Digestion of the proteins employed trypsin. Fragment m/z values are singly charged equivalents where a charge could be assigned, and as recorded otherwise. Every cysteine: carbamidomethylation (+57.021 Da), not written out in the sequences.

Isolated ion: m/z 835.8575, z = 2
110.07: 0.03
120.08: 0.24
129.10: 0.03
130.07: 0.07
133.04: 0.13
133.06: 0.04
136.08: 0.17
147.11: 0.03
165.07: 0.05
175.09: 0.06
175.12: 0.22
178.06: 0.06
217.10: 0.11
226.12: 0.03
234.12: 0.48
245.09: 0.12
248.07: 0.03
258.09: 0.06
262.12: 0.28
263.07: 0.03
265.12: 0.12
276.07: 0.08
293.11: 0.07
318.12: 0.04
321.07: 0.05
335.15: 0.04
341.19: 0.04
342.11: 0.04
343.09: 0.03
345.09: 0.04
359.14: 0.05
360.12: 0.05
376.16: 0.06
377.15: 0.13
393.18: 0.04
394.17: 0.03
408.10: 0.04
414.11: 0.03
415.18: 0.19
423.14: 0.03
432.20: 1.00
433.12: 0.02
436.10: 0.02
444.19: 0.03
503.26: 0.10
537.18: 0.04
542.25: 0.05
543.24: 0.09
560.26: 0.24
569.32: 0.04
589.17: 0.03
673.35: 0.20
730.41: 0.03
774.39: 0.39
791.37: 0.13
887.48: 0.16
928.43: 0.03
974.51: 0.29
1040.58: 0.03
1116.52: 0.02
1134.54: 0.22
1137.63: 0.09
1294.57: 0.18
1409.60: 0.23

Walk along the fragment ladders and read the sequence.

The precursor at m/z 835.8575 with charge 2+ has a neutral mass of 1669.700 Da.

The y series goes from the C-terminus, and its starting value is water plus a proton (19.018):
y1 175.12: +156.10 = R
y2 335.15: +160.03 = C(+57.02)
y3 432.20: +97.05 = P
y4 560.26: +128.06 = Q
y5 673.35: +113.09 = L/I
y6 774.39: +101.04 = T
y7 887.48: +113.09 = L/I
y8 974.51: +87.03 = S
y9 1134.54: +160.03 = C(+57.02)
y10 1294.57: +160.03 = C(+57.02)
y11 1409.60: +115.03 = D
Step from the final y ion to the whole peptide (MH+): 261.11 = a gap (could be F + N, in either order)

b ladder (N-terminus first), start = proton (1.007):
b2 262.12: +261.11 = a gap (could be F + N, in either order)
b3 377.15: +115.03 = D
b4 537.18: +160.03 = C(+57.02)

Putting the steps together: (261.11 Da)DCCSLTLQPCR. This is not a full sequence. Each L may be isoleucine.

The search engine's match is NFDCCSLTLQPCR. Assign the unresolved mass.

261.11: NF, 261.111 by calculation
The peptide's calculated mass is 1669.701 Da.

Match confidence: secure, 99%
Peak assignments:
  120.08 imm. F
  133.04 imm. C(cam)
  175.12 y1
  226.12 internal-QP
  234.12 a2
  245.09 b2-NH3
  248.07 internal-CS
  258.09 internal-PC
  262.12 b2
  276.07 internal-DC
  318.12 y2-NH3
  321.07 internal-CC
  335.15 y2
  359.14 b3-H2O
  360.12 b3-NH3
  377.15 b3
  408.10 internal-CCS
  415.18 y3-NH3
  432.20 y3
  436.10 internal-DCC
  537.18 b4
  542.25 y4-H2O
  543.24 y4-NH3
  560.26 y4
  673.35 y5
  774.39 y6
  887.48 y7
  974.51 y8
  1116.52 y9-H2O
  1134.54 y9
  1294.57 y10
  1409.60 y11